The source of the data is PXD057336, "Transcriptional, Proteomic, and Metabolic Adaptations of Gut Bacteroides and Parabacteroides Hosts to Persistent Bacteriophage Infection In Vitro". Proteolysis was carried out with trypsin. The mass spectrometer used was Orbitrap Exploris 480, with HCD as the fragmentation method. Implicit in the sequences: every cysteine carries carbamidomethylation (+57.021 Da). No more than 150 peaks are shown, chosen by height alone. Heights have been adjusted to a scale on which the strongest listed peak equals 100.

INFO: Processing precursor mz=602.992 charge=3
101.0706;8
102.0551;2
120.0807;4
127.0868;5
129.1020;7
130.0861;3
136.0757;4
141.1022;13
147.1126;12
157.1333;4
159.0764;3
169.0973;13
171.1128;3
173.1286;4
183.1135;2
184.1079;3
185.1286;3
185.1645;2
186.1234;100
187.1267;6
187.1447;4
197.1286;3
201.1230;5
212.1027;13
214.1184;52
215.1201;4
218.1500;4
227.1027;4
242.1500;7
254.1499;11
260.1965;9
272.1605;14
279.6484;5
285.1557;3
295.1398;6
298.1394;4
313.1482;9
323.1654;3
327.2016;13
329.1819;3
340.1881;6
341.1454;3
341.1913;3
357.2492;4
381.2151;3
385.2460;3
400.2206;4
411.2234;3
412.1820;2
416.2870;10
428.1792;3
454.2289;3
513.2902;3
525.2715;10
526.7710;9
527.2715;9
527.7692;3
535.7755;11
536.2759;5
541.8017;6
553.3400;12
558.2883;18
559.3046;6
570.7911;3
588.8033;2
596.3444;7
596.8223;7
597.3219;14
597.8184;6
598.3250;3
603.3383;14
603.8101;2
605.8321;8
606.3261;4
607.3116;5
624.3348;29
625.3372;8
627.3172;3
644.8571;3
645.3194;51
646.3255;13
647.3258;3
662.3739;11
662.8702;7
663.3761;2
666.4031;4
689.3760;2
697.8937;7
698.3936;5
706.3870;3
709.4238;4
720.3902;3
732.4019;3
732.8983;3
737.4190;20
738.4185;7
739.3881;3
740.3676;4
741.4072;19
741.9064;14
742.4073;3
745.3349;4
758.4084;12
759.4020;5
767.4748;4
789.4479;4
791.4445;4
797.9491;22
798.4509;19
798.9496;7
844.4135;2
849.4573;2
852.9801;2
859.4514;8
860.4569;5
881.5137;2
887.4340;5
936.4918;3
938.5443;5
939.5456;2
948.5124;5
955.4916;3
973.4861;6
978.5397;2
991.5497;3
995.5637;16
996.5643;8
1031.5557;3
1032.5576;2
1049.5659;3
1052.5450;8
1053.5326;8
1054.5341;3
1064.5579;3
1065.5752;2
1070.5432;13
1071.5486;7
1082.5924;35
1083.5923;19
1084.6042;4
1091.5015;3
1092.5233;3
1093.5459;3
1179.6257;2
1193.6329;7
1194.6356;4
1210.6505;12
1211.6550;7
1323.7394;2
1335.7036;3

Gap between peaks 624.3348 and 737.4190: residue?
The residue matching the gap of 113.0842 is leucine or isoleucine (L/I), residue mass 113.0841.

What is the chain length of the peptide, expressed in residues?
Residues: 17.

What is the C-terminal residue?
The residue is lysine (K).

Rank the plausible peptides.
APEINVIPNTISPNEAK [0.99]

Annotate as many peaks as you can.
102.0551: E immonium
129.1020: y1-H2O
130.0861: y1-NH3
141.1022: a2
147.1126: y1
169.0973: b2
201.1230: y2-NH3
218.1500: y2
279.6484: y5++
295.1398: int(PNT-H2O)
298.1394: b3
313.1482: int(PNT)
323.1654: y6++
329.1819: y3-H2O
340.1881: int(PEI)
341.1454: int(PNE)
341.1913: int(PEI) M+1
411.2234: b4
412.1820: int(PNEA)
428.1792: int(SPNE)
454.2289: int(PEIN)
525.2715: b5
526.7710: y10-H2O++
527.2715: y10-H2O++ M+1
527.7692: y10-H2O++ M+2
535.7755: y10++
536.2759: y10++ M+1
558.2883: y5
596.3444: a6
606.3261: b6-H2O
607.3116: b6-NH3
624.3348: b6
625.3372: b6 M+1
645.3194: y6
646.3255: y6 M+1
647.3258: y6 M+2
709.4238: a7
720.3902: b7-NH3
737.4190: b7
738.4185: b7 M+1
758.4084: y7
859.4514: y8
860.4569: y8 M+1
948.5124: b9
955.4916: y9-H2O
973.4861: y9
1031.5557: b10-H2O
1032.5576: b10-H2O M+1
1049.5659: b10
1052.5450: y10-H2O
1070.5432: y10
1071.5486: y10 M+1
Probably mixed in: NVISALQSGGNTLHGVLK, charge 3, m/z 603.34; its peaks: b2 214.1184, y2 260.1965, b3 327.2016, y4 416.2870, y7 767.4748, y8 881.5137, y9 938.5443, y10 995.5637, y11 1082.5924, y12 1210.6505, y13 1323.7394